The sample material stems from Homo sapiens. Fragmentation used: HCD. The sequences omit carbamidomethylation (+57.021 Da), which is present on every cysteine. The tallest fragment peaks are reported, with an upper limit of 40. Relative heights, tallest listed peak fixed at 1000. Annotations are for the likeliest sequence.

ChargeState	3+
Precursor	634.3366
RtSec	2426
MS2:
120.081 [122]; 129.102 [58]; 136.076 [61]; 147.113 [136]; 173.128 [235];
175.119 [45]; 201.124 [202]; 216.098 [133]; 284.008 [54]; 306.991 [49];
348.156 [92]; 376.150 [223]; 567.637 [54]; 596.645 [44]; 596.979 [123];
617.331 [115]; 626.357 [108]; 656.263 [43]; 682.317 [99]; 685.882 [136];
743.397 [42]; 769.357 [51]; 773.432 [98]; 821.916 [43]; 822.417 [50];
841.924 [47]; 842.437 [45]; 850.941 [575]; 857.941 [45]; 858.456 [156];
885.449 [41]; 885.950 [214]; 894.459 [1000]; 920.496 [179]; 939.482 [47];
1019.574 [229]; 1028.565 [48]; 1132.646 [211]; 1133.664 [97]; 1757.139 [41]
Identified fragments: 147.113 (y1 +K), 617.331 (y5), 773.432 (y6 +R), 920.496 (y7 +F), 1019.574 (y8 +V), 1132.646 (y9 +L), 685.882 (y11^2+ +TH), 743.397 (y12^2+ +D), 850.941 (y15^2+ +GGT), 894.459 (y16^2+ +S), 596.645 (y16^3+), 201.124 (b2 +IS), 769.357 (b8), 129.102 (y1-H2O), 626.357 (y10-H2O^2+), 841.924 (y15-H2O^2+), 842.437 (y15-NH3^2+), 885.449 (y16-H2O^2+), 885.950 (y16-NH3^2+), 173.128 (a2), 216.098 (GGT internal), 120.081 (imm. F)
Peptide: ISGGTDTHLVFRPLMEK [high]
Mods: none; Formula: C84H137N23O25S; Precursor error: +0.2 ppm; Matched intensity: 75%; Source protein: U3 small nucleolar RNA-associated protein 4 homolog (UTP4, Q969X6); Residues: 301-317; Protein's organism: Homo sapiens; Measured neutral mass: 1899.988 Da; Residues whose order the peaks leave open: G3-T5, T7-H8, P13-E16